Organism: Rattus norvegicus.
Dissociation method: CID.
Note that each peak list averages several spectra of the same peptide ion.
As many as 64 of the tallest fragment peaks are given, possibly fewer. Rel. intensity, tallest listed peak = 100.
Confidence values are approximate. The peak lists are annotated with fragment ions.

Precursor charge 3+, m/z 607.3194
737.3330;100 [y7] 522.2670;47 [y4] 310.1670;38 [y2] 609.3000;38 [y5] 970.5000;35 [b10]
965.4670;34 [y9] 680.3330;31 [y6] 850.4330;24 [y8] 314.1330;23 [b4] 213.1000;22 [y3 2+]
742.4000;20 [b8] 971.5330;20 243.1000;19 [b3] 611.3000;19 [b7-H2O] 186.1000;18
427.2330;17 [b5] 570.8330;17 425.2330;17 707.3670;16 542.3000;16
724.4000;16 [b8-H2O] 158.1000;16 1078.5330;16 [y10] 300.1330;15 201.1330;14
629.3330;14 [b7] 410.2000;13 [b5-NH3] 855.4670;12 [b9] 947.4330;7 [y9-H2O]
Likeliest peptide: NAGALTTLLDLGASPDYK, probability 99%
Modified residues: none
Elemental formula: C80H130N20O28
Calculated mass: 1818.9363 Da
Intensity explained: 78%
Backbone bonds with an ion: 13 of 17
Stretches of unproven order: N1-G3, Y17-K18